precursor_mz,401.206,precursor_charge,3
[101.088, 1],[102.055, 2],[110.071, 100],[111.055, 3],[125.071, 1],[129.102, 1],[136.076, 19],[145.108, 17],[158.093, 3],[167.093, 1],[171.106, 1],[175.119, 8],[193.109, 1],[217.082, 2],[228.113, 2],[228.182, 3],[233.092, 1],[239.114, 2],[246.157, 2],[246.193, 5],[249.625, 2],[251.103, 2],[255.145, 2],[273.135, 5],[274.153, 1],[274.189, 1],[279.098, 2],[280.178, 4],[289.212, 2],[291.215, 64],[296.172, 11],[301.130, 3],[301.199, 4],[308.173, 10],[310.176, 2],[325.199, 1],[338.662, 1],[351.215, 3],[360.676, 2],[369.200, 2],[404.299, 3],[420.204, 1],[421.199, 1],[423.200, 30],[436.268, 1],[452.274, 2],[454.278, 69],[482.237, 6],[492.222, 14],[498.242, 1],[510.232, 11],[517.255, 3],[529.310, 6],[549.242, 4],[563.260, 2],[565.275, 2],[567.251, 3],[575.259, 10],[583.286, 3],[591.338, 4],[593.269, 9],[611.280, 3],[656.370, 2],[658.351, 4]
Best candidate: [iTRAQ4plex]-YDSTHYK[iTRAQ4plex]
Probability correct: 99%
Alternatives: none
PTMs: an iTRAQ 4-plex tag on the N-terminus and an iTRAQ 4-plex tag on K7
Calculated monoisotopic mass: 1200.6019 Da
Backbone bonds with an ion: 6 of 6
Species: Mus musculus
Assigned peaks:
| m/z | ion |
|---|---|
| 110.071 | immonium H |
| 454.278 | y(2) |
| 291.215 | y(1) |
| 423.200 | b(2) |
| 136.076 | immonium Y |
| 145.108 | cleaved tag |
| 492.222 | b(3)-H2O |
| 510.232 | b(3) |
| 296.172 | y(3)++ |
| 308.173 | b(1) |
| 593.269 | b(4)-H2O |
| 482.237 | a(3) |
| 273.135 | int(HY-CO) |
| 591.338 | y(3) |
| 280.178 | a(1) |
| 611.280 | b(4) |
| 583.286 | a(4) |
| 301.130 | int(HY) |
| 239.114 | int(TH) |
| 436.268 | y(2)-H2O |
| 274.189 | y(1)-NH3 |

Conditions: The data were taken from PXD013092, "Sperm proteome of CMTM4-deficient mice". The origin of the sample is Mus musculus. Proteolysis: trypsin. Acquisition instrument: Q Exactive.